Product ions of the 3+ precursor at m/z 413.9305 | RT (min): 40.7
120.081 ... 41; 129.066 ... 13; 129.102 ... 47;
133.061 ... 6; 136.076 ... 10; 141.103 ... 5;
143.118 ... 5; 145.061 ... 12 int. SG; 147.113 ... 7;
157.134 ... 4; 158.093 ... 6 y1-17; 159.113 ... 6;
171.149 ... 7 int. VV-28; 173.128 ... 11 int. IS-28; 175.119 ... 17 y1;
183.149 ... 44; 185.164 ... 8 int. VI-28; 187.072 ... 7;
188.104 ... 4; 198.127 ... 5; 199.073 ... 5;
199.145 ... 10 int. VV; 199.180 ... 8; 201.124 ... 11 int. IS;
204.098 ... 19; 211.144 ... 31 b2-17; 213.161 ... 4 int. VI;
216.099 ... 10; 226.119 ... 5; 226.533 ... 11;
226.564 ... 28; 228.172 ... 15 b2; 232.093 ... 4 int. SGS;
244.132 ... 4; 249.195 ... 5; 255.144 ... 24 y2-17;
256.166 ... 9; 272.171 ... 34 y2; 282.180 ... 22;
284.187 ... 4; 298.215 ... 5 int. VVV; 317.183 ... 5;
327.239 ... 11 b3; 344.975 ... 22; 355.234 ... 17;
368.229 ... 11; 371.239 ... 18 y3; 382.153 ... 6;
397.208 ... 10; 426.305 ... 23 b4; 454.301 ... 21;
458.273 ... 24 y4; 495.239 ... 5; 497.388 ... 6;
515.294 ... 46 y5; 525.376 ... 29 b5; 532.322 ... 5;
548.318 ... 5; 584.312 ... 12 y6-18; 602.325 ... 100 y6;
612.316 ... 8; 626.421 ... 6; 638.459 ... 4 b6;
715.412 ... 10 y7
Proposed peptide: VKVVVISGSVPR - near certain, 99%
Molecular formula: C56H102N16O15
Theoretical neutral mass: 1238.7711 Da
Precursor mass error: -1.1 ppm
Cleavages seen: 10 of 11
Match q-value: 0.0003
Observed mass: 1238.770 Da
Residues the ladder does not order: V1-K2

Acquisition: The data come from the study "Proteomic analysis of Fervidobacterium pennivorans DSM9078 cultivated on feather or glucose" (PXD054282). The sample was obtained from Fervidobacterium pennivorans DSM 9078. Recorded for this sample: strain: DSM 9078; genome: CP003260. Digestion enzyme: trypsin. MS/MS acquired on Orbitrap Exploris 480.